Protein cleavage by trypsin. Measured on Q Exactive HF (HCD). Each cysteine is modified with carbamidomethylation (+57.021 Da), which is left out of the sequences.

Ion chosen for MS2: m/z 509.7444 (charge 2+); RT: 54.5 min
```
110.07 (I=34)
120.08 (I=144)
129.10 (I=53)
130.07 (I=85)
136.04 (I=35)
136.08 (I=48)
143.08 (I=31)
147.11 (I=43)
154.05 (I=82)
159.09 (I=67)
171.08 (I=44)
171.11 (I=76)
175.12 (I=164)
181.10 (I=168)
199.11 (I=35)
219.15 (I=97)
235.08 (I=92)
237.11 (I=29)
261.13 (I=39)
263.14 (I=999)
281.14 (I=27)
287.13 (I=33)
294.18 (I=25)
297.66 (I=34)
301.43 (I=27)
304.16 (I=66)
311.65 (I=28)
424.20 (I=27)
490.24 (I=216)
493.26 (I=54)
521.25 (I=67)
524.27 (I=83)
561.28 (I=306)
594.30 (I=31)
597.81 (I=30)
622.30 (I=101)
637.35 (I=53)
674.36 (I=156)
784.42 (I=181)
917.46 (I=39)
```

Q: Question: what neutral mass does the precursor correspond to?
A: First m/z − 1.00728, then × 2: 1017.474 Da.

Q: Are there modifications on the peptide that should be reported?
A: Yes - oxidation on M2.

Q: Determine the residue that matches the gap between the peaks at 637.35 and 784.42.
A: Observed difference: 147.07. Matching residue: phenylalanine (F). Residue mass: 147.07.

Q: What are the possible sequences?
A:
* SM(ox)FIWYR: very strong, 99%

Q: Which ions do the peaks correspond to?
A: Imm-F (120.08); Imm-Y (136.08); Imm-W (159.09); b2-CH4SO (171.08); y1 (175.12); b2 (235.08); y3 (524.27); y4 (637.35); y5 (784.42)

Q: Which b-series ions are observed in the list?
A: b2.

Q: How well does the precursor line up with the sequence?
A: Taking 509.7444 as the calculated m/z, the error equals 0.0 ppm.

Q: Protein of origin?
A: 4-aminobutyrate aminotransferase, mitochondrial isoform X1 (abat, A0AC58IH31), residues 174 to 180.